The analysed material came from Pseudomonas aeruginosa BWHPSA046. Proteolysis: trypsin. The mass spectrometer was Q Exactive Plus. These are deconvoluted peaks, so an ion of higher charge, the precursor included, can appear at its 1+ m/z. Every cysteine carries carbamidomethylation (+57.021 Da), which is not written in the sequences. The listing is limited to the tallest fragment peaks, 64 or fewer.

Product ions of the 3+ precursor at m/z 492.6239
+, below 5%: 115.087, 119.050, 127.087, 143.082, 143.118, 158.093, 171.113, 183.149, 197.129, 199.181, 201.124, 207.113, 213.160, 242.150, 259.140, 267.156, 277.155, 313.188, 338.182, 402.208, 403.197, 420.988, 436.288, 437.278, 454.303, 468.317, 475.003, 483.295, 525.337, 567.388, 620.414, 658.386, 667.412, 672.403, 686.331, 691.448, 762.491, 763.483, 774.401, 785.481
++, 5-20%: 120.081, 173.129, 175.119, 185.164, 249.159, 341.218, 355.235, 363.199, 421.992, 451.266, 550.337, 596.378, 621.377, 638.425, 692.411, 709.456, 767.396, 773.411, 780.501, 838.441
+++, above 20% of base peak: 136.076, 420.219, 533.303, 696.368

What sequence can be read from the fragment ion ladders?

The precursor's neutral mass is 1474.850 Da, given m/z 492.6239 and charge 3+.

y series, read from the C-terminus, beginning at water plus a proton (19.018):
y1 175.119: +156.101 = R
y3 363.199: +188.080 = possibly G + M, or S + T (order not shown)
y4 420.219: +57.020 = G
y5 533.303: +113.084 = L/I
y6 696.368: +163.065 = Y
y7 767.396: +71.028 = A
y8 838.441: +71.045 = A
Final y -> MH+: 637.42 = an unassigned stretch

The b series is read from the N-terminus and starts from a proton (1.007):
b2 242.150: +241.143 = possibly L/I + Q (order not shown)
b3 341.218: +99.068 = V
b4 454.303: +113.085 = L/I
b5 567.388: +113.085 = L/I
b6 638.425: +71.037 = A
b7 709.456: +71.031 = A
b8 780.501: +71.045 = A

These steps get as far as [gap 241.143]VLLAAAYLG[gap 188.080]R, leaving the gaps open. Read L as L or I.

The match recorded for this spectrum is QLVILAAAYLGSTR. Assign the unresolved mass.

241.143: QL, 241.143 by calculation
188.080: ST, 188.080 by calculation
Total: 1474.851 Da calculated, 1474.850 Da from the precursor.

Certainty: 99%
Explained peaks:
internal AA-CO	115.087
imm. Y	136.076
internal AA	143.082
internal LG-CO	143.118
y1-NH3+	158.093
internal LG	171.113
y1+	175.119
internal LV-CO	185.164
internal LV	213.160
b2+	242.150
internal YL-CO	249.159
y2-NH3+	259.140
y5++	267.156
internal YL	277.155
b3+	341.218
y3+	363.199
y4-H2O+	402.208
y4-NH3+	403.197
y4+	420.219
b4-H2O+	436.288
b4-NH3+	437.278
b4+	454.303
y5+	533.303
b5+	567.388
b6-H2O+	620.414
b6+	638.425
b7-H2O+	691.448
y6+	696.368
b7+	709.456
b8-H2O+	762.491
y7+	767.396
b8+	780.501
y8+	838.441